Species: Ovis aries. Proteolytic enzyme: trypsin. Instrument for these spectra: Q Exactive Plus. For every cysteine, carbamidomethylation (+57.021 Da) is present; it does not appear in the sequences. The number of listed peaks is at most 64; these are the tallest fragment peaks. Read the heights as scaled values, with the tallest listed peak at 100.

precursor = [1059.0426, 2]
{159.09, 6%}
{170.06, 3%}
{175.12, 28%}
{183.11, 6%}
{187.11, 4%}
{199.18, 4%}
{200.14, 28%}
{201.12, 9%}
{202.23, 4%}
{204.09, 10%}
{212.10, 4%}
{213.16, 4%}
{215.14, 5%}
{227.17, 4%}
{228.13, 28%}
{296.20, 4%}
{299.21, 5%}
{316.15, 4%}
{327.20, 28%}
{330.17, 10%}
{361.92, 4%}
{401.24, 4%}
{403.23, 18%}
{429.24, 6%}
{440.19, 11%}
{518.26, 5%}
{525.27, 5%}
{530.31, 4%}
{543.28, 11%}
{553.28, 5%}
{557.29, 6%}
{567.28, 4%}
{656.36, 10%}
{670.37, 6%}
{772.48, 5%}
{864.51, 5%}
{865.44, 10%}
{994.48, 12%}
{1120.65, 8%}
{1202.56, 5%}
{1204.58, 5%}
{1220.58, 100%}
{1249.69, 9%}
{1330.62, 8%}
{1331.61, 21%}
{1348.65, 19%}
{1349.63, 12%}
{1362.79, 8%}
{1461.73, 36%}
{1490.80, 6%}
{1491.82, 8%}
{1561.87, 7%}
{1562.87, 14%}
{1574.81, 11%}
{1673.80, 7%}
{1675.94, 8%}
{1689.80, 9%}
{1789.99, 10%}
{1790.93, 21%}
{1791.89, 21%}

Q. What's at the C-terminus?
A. Arginine [R].

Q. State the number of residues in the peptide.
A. 18 residues long.

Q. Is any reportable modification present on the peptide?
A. No modification to report.

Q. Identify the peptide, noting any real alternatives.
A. NLVTDILQPEESFIDLDR
Conf.: 0.99

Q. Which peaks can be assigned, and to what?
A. 1220.58 y10; 1461.73 y12; 200.14 a2; 327.20 b3; 228.13 b2; 175.12 y1; 1331.61 y11-NH3; 1348.65 y11; 403.23 y3; 994.48 y8; 1574.81 y13; 543.28 b5; 656.36 b6; 330.17 int. TDI; 865.44 y7; 201.12 int. VT; 1330.62 y11-H2O; 429.24 int. LVTD; 183.11 int. VT-H2O; 525.27 b5-H2O; 518.26 y4; 299.21 a3; 1202.56 y10-H2O; 199.18 int. IL-CO; 213.16 int. LV; 227.17 int. IL; 316.15 int. VTD

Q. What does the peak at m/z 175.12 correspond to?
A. The ion y1 gives the peak at m/z 175.12; it corresponds to the last residue (R), charge 1+.